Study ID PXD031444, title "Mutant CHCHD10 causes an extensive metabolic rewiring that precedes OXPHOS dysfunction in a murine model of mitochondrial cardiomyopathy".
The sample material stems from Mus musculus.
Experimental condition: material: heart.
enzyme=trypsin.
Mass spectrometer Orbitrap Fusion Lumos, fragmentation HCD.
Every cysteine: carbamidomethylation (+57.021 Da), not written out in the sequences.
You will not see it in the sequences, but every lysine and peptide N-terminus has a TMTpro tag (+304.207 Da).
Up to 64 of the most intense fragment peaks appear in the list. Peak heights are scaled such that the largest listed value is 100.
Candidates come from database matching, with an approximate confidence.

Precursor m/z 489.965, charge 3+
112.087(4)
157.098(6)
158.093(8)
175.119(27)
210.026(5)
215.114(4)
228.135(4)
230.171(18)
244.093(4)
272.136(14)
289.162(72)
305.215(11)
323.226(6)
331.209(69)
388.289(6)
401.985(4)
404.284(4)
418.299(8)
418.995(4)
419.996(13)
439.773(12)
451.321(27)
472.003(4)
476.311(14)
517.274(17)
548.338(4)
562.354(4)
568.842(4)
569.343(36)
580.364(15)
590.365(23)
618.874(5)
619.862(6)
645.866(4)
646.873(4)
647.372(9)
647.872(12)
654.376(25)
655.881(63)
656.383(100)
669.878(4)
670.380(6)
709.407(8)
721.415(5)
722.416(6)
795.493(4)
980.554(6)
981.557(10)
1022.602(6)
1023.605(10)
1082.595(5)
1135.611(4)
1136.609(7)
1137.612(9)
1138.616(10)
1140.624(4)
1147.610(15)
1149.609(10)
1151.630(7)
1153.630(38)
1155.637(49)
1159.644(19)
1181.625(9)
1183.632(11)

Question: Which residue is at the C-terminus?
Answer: Arginine (R)

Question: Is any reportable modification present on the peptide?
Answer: Modifications to report: none.

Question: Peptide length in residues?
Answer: Number of residues: 8.

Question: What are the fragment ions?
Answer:
112.087  Imm-R-NH3
158.093  y1-NH3
175.119  y1
215.114  y2-NH3
305.215  whole tag
331.209  y3
418.299  b1
439.773  y5²⁺
562.354  a3
569.343  b5²⁺
618.874  b6²⁺

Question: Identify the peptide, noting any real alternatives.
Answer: {"IGDKDVGR": "85%"}

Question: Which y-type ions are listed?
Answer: y1, y3 and y5.

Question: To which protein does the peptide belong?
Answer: Peptidyl-prolyl cis-trans isomerase C (Ppic, P30412), residues 46 to 53.

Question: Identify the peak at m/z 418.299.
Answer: The signal at m/z 418.299 corresponds to b1, namely the first residue (I), charge 1+.